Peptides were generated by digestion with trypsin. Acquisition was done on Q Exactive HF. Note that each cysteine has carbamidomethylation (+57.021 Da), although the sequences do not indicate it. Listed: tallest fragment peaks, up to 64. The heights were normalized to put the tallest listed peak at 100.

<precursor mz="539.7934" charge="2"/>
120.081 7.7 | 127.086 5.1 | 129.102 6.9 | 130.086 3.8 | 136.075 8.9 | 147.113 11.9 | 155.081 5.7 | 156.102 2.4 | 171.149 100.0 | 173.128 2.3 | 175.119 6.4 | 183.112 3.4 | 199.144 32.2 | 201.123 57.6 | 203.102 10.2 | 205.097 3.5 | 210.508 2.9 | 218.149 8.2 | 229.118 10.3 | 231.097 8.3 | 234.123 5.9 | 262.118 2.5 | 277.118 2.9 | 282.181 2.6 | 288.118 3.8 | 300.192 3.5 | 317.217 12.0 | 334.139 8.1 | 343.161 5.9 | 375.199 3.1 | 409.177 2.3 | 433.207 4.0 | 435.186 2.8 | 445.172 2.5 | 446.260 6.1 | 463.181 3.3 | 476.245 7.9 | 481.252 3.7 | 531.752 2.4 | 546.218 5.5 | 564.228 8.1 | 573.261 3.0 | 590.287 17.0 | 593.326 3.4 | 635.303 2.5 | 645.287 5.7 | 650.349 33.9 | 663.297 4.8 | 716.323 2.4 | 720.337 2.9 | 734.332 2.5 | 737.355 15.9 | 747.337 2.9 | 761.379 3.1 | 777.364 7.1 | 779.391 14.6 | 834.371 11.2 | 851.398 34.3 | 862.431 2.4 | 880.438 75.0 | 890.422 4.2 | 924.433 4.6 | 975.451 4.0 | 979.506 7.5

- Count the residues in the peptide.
  10 residues long.

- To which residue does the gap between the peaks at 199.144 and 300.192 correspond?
  The gap amounts to 101.048; the matching residue is threonine (T) at residue mass 101.048.

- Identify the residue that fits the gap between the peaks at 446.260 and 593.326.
  The gap equals 147.066 and corresponds to phenylalanine (F), which has a residue mass of 147.068.

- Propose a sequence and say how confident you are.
  VVTEGFEVAK
Confidence: high, 99%

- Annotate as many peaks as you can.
  120.081 = F immonium, 129.102 = y1-18, 130.086 = y1-17, 147.113 = y1, 171.149 = a2, 199.144 = b2, 201.123 = y2-17, 203.102 = int TE-28, 205.097 = int GF, 218.149 = y2, 229.118 = int EV, 231.097 = int TE, 277.118 = int FE, 282.181 = b3-18, 288.118 = int TEG, 300.192 = b3, 317.217 = y3, 334.139 = int EGF, 433.207 = int GFEV, 435.186 = int TEGF, 446.260 = y4, 463.181 = int EGFE, 481.252 = y9-18^2, 593.326 = y5, 650.349 = y6, 761.379 = y7-18, 779.391 = y7, 862.431 = y8-18, 880.438 = y8, 979.506 = y9

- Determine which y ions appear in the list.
  y1, y2, y3, y4, y5, y6, y7, y8 and y9.

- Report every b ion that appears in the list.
  b2 and b3.